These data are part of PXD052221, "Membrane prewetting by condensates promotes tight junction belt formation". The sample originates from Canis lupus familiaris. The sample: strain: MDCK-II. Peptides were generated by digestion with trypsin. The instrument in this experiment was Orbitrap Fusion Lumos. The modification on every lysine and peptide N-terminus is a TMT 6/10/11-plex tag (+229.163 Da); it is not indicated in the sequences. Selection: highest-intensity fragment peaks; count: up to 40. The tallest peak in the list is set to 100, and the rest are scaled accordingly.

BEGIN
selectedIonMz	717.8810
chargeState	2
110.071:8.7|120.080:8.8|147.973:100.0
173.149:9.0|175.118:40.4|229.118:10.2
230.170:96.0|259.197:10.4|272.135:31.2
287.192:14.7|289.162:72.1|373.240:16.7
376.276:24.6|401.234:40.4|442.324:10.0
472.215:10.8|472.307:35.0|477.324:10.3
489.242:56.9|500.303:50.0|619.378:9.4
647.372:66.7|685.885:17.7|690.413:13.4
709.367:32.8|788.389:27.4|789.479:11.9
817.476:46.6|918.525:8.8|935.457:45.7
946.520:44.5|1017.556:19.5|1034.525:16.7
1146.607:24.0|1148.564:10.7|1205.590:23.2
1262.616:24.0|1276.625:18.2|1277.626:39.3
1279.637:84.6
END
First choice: GNVFAVEAENR
Match probability: 0.99
Calculated monoisotopic mass: 1433.7466 Da
Mass error: +0.6 ppm
Matched intensity: 69%
Backbone bonds with an ion: 9 of 10
Protein: 3'-5' RNA helicase YTHDC2 (YTHDC2, A0A8C0SAP7)
Protein's organism: Canis lupus
Order not shown by the fragments: A5-V6
Peaks accounted for: 175.12 is y_1+; 289.16 is y_2+; 489.24 is y_4+; 788.39 is y_7+; 935.46 is y_8+; 1034.53 is y_9+; 1148.56 is y_10+; 287.19 is b_1+; 401.23 is b_2+; 500.30 is b_3+; 647.37 is b_4+; 817.48 is b_6+; 946.52 is b_7+; 1017.56 is b_8+; 1146.61 is b_9+; 272.14 is y_2-NH3+; 472.22 is y_4-NH3+; 259.20 is a_1+; 373.24 is a_2+; 472.31 is a_3+; 619.38 is a_4+; 789.48 is a_6+; 918.53 is a_7+; 709.37 is precursor-NH3++; 229.12 is internal VE; 120.08 is F immonium; 230.17 is whole tag